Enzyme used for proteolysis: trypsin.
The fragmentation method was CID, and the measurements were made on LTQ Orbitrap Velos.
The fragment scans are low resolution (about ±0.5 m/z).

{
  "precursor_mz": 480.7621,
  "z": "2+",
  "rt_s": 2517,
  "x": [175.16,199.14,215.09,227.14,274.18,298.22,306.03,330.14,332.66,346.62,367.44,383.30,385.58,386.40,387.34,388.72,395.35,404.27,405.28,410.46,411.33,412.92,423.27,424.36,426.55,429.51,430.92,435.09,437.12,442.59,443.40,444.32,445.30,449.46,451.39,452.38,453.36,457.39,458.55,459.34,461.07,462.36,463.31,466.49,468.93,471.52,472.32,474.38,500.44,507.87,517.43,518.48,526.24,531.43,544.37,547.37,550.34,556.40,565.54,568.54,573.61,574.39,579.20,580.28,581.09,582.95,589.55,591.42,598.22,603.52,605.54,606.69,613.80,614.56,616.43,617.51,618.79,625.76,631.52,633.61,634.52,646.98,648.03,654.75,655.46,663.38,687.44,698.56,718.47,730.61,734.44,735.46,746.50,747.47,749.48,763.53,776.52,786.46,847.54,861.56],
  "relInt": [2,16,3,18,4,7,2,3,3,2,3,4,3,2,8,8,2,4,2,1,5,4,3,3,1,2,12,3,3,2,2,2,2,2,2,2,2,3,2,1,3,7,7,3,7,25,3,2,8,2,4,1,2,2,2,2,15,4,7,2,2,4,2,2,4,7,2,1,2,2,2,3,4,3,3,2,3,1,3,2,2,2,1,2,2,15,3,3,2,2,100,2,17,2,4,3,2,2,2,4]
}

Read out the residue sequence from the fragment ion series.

Precursor: m/z 480.7621; charge: 2+; neutral mass: 959.510 Da.

y series, reading in from the C-terminus, initial value water plus a proton (19.018):
y2 274.18: +255.16 = possibly R + V (order not shown)
y3 387.34: +113.16 = L/I
y4 500.44: +113.10 = L/I
y5 631.52: +131.08 = M
y6 746.50: +114.98 = D
y7 861.56: +115.06 = D
From the final y ion to the whole peptide (MH+): 98.96 = V

b series | from N-terminus | start H+ (1.007):
b2 215.09: +214.08 = possibly D + V, or L/I + T (order not shown)
b3 330.14: +115.05 = D
b5 574.39: +244.25 = possibly D + E, or F + P, or L/I + M, or M(+15.99) + P (order not shown)
b6 687.44: +113.05 = L/I
b7 786.46: +99.02 = V
The whole peptide (MH+ - H2O) lies 156.05 above the last b ion, matching R

We match the spectrum to VDDMLIVR, calculated mass 959.511 Da. The ladders do not distinguish L from I.

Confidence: secure, 99%
Peak assignments:
y6 746.50
y3 387.34
y4 500.44
b5 574.39
y2 274.18
y7 861.56
b5-H2O 556.40
b2 215.09
y5 631.52
b6 687.44
b3 330.14
b7 786.46
y6 iso1 747.47